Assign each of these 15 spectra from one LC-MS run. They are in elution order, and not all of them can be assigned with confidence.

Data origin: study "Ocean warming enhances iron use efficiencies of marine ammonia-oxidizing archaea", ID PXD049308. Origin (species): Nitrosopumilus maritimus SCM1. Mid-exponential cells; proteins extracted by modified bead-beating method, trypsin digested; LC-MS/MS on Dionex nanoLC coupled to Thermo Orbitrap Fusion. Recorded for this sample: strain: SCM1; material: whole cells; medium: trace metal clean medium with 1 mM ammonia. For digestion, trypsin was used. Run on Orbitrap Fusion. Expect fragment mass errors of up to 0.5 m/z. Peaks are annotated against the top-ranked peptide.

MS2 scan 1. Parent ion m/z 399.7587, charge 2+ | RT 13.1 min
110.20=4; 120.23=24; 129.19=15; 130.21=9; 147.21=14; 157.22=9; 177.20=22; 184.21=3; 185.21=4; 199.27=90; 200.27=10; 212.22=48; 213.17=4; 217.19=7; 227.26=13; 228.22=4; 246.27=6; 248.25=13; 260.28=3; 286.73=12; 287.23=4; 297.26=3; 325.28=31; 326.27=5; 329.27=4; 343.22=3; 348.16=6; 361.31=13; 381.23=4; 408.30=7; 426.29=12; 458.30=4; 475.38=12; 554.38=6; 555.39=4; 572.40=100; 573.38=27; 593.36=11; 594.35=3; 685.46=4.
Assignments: y1 = 147.21; y2 = 248.25; y3 = 361.31; y4 = 475.38; y5 = 572.40; y5^2 = 286.73; y6 = 685.46; b2 = 227.26; y1-H2O = 129.19; y4-NH3 = 458.30; y5-H2O = 554.38; a2 = 199.27; y5 iso1 = 573.38
Possible identities:
1. IIPNITK, probability 99%

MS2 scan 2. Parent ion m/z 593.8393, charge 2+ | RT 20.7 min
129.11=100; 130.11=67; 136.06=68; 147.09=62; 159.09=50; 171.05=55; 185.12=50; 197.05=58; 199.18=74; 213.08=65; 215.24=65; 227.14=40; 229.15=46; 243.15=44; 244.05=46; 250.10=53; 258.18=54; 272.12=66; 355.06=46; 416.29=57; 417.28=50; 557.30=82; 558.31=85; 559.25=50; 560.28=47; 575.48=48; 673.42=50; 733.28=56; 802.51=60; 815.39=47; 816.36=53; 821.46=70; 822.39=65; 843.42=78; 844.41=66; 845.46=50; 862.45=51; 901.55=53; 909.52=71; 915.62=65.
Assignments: y1 = 147.09; y6 = 673.42; y7 = 802.51; y8 = 915.62; b3 = 272.12; y1-H2O = 129.11; a3 = 244.05
Possible identities:
1. DGVIEVALDKK, probability 90%

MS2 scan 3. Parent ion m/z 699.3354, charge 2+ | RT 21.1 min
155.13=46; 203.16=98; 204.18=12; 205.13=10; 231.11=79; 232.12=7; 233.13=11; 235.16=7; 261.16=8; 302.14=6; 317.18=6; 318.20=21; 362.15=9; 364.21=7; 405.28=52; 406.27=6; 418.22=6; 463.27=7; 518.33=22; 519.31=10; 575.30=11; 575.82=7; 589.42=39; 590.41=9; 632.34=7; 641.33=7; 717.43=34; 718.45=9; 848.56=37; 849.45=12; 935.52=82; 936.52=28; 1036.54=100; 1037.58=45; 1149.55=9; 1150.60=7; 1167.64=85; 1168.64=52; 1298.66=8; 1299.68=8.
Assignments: y2 = 204.18; y3 = 261.16; y4 = 318.20; y5 = 405.28; y6 = 518.33; y7 = 589.42; y8 = 717.43; y9 = 848.56; y10 = 935.52; y11 = 1036.54; y12 = 1167.64; y13 = 1298.66; b2 = 231.11; b3 = 362.15; b4 = 463.27; y12-H2O = 1149.55; y12-H2O^2 = 575.30; a2 = 203.16; y5 iso1 = 406.27; y7 iso1 = 590.41; y8 iso1 = 718.45; y9 iso1 = 849.45; y10 iso1 = 936.52; y11 iso1 = 1037.58; y12 iso1 = 1168.64; y13 iso1 = 1299.68
Possible identities:
1. VMMTSMQAISGGGK, probability 99%

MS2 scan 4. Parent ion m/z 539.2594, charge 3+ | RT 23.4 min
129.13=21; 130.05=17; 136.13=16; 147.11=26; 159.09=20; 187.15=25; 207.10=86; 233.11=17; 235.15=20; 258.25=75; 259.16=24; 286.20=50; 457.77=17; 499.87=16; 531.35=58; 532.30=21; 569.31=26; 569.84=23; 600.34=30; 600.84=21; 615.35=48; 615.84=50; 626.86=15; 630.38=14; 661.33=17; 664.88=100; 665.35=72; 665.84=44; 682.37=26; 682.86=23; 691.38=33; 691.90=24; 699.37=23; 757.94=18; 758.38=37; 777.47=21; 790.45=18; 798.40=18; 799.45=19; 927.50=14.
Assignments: y1 = 147.11; y7 = 790.45; y8 = 927.50; y10^2 = 569.31; y11^2 = 626.86; y12^2 = 691.38; b2 = 235.15; y1-H2O = 129.13; a2 = 207.10; a6 = 661.33
Possible identities:
1. SFEDPIHDVEVNSK, probability 99%

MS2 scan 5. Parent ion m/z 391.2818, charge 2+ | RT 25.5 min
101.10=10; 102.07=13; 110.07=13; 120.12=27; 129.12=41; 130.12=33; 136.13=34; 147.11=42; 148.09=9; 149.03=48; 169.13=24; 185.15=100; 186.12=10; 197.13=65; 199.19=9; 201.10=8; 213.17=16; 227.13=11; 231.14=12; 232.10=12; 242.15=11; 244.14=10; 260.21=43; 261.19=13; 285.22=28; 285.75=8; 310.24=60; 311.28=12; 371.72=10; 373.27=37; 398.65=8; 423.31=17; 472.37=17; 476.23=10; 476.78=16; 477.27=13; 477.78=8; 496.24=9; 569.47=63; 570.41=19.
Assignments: y1 = 147.11; y2 = 260.21; y3 = 373.27; y4 = 472.37; y5 = 569.47; y5^2 = 285.22; b2 = 213.17; b3 = 310.24; y1-H2O = 129.12; y2-H2O = 242.15; a2 = 185.15; y5 iso1 = 570.41
Possible identities:
1. VLPVILK, probability 99%

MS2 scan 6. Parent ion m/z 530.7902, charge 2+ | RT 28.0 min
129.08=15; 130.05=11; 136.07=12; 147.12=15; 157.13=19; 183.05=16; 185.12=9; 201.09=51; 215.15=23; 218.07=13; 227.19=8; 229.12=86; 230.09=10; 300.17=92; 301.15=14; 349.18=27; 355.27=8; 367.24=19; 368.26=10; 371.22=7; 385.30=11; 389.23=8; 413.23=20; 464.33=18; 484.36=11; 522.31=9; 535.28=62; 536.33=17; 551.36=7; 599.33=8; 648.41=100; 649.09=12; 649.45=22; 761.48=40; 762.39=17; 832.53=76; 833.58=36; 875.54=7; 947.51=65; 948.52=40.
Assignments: y1 = 147.12; y2 = 218.07; y3 = 349.18; y4 = 464.33; y5 = 535.28; y6 = 648.41; y7 = 761.48; y8 = 832.53; y9 = 947.51; b2 = 229.12; b3 = 300.17; b4 = 413.23; y1-H2O = 129.08; a2 = 201.09; a4 = 385.30; y5 iso1 = 536.33; y7 iso1 = 762.39; y8 iso1 = 833.58; y9 iso1 = 948.52
Possible identities:
1. IDALIADMAK, probability 99%

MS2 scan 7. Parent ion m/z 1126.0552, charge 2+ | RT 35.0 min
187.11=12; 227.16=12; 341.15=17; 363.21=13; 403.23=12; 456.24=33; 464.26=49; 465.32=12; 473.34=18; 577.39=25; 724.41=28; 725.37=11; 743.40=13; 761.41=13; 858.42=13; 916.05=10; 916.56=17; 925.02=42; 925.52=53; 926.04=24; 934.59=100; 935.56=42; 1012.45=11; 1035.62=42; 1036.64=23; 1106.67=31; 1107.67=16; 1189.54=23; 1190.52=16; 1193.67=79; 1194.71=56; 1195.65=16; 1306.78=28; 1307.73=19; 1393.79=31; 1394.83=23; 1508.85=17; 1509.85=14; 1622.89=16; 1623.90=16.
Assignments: y3 = 363.21; y4 = 464.26; y5 = 577.39; y6 = 724.41; y8 = 934.59; y9 = 1035.62; y10 = 1106.67; y11 = 1193.67; y12 = 1306.78; y13 = 1393.79; y14 = 1508.85; y15 = 1622.89; y17^2 = 925.02; b2 = 187.11; b4 = 403.23; b7 = 743.40; b8 = 858.42; y8-H2O = 916.56; y17-H2O^2 = 916.05; y4 iso1 = 465.32; y8 iso1 = 935.56; y9 iso1 = 1036.64; y10 iso1 = 1107.67; y11 iso1 = 1194.71; y12 iso1 = 1307.73; y13 iso1 = 1394.83; y14 iso1 = 1509.85; y15 iso1 = 1623.90
Possible identities:
1. VSTDPENDSLSATPLFITTDK, probability 99%

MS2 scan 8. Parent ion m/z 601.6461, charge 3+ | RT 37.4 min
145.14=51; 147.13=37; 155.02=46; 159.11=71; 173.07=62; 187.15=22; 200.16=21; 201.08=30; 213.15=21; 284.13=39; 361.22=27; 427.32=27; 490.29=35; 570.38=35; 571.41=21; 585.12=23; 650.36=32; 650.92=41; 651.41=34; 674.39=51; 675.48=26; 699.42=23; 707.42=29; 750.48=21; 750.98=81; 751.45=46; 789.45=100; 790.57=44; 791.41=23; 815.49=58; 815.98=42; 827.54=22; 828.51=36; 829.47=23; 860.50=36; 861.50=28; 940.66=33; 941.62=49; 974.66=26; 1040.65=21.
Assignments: y1 = 147.13; y3 = 361.22; y4 = 490.29; y6 = 674.39; y7 = 789.45; b3^2 = 173.07; b8 = 828.51; Imm-W = 159.11; y6 iso1 = 675.48; y7 iso1 = 790.57; b8 iso1 = 829.47
Possible identities:
1. DTKPTIDGWDALETLK, probability 90%

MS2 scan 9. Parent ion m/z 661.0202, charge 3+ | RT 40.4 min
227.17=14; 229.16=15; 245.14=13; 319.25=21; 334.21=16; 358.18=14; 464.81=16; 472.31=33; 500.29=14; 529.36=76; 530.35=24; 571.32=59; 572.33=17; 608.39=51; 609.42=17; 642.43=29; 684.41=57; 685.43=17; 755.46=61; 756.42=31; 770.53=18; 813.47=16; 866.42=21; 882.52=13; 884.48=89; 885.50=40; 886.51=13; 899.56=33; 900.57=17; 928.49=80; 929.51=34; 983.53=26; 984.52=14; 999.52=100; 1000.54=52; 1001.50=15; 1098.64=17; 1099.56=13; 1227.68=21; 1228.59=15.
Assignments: y4 = 472.31; y5 = 529.36; y6 = 642.43; y7 = 770.53; y8 = 899.56; b3 = 334.21; b8 = 882.52; b14^2 = 755.46; y3-NH3 = 358.18; y5 iso1 = 530.35; y8 iso1 = 900.57
Possible identities:
1. YGLISYANSIEQIGPVTR, probability 90%

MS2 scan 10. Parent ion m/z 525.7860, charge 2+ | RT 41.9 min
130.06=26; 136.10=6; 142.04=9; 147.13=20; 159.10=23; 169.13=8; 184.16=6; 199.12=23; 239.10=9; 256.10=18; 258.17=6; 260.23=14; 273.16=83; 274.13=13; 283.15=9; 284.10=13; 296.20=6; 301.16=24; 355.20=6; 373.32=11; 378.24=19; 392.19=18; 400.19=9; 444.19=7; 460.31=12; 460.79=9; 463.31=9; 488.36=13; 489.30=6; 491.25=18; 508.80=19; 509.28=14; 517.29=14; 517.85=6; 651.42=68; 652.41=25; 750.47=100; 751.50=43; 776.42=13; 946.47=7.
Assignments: y1 = 147.13; y2 = 260.23; y3 = 373.32; y4 = 488.36; y5 = 651.42; y6 = 750.47; b2 = 301.16; b3 = 400.19; y1-NH3 = 130.06; y3-H2O = 355.20; b2-H2O = 283.15; b2-NH3 = 284.10; a2 = 273.16; Imm-Y = 136.10; Imm-W = 159.10; y5 iso1 = 652.41; y6 iso1 = 751.50
Possible identities:
1. NWVYDLIK, probability 99%

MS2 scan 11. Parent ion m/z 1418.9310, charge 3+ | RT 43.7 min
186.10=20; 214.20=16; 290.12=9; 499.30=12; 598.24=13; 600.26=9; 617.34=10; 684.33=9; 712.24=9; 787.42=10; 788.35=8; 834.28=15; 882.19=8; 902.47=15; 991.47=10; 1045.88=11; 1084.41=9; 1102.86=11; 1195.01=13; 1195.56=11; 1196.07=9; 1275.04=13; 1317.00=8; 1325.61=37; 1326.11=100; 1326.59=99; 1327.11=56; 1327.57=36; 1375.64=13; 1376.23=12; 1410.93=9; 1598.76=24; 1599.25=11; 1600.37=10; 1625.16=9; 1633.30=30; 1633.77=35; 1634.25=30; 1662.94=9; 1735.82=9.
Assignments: y4 = 499.30; y6 = 787.42; y7 = 902.47; y18^2 = 1102.86; y21^2 = 1325.61; y35^3 = 1376.23; b19^2 = 1084.41; b6-H2O = 598.24; b7-NH3 = 712.24
Possible identities:
1. EDNEGAIDGC(cam)PSNFVPWYDEDYDGIEDHIDQC(cam)PNLR, probability 60%

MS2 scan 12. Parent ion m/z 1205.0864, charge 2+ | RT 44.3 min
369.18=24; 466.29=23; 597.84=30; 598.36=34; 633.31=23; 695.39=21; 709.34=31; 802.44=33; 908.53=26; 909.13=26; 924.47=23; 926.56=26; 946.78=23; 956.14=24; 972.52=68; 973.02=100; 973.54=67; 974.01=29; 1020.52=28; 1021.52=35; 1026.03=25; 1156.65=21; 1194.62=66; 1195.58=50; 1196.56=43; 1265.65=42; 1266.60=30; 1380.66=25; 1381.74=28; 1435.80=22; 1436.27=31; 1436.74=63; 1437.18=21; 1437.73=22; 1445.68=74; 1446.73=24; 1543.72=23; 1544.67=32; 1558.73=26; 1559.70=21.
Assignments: y7 = 695.39; y14 = 1445.68; y15 = 1558.73; y19^2 = 1026.03; b10 = 1021.52; y14 iso1 = 1446.73; y15 iso1 = 1559.70
Possible identities:
1. ISGTPTFFIGNEETGYSSVFGAK, probability 90%

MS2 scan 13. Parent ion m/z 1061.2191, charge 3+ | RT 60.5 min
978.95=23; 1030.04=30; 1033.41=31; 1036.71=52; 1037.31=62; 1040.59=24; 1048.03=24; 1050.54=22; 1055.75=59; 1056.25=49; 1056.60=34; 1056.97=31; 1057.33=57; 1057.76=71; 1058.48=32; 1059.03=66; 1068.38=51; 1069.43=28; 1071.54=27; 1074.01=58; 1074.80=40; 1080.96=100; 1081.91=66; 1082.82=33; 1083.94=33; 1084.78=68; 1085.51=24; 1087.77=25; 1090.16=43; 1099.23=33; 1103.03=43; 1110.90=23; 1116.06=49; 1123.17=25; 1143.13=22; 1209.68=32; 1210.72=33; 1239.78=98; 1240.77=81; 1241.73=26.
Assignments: y11 = 1055.75; y13 = 1239.78; b10 = 1209.68; y13 iso1 = 1240.77
Possible identities:
1. MGLVPFHQWLPDTYEGAPSPVTALLAAATK, probability 60%

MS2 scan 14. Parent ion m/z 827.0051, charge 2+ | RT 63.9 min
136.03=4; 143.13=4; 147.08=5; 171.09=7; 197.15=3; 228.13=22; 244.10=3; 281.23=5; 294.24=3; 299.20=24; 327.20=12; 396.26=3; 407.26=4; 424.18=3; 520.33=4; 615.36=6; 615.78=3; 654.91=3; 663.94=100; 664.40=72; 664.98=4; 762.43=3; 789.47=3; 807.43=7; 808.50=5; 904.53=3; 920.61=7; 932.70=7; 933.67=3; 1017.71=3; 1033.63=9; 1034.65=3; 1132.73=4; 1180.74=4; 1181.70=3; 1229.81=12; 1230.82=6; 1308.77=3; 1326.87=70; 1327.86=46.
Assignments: y1 = 147.08; y2 = 294.24; y3 = 407.26; y4 = 520.33; y6 = 762.43; y8 = 932.70; y10 = 1132.73; y11 = 1229.81; y11^2 = 615.36; y12 = 1326.87; y12^2 = 663.94; b2 = 171.09; b3 = 228.13; b4 = 327.20; b5 = 424.18; y12-H2O = 1308.77; y12-H2O^2 = 654.91; y15-H2O^2 = 789.47; a2 = 143.13; a4 = 299.20; a5 = 396.26; y8 iso1 = 933.67; y11 iso1 = 1230.82; y12 iso1 = 1327.86
Possible identities:
1. GLGVPPTVGILEILFK, probability 98%

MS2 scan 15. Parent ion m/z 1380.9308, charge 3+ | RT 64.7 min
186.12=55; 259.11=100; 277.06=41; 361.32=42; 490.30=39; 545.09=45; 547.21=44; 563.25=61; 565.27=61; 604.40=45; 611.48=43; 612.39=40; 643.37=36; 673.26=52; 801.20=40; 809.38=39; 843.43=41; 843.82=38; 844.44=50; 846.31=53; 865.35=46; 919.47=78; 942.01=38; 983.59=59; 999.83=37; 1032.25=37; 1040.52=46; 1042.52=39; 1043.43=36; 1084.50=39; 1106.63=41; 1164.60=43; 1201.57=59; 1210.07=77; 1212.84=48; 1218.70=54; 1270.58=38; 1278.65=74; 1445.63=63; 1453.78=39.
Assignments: y5 = 604.40; y8 = 983.59; y9 = 1084.50; y12 = 1445.63
Possible identities:
1. VEDVGLDISEHAESAYSDEEEFMLDMDTYTDSLQEK, probability 60%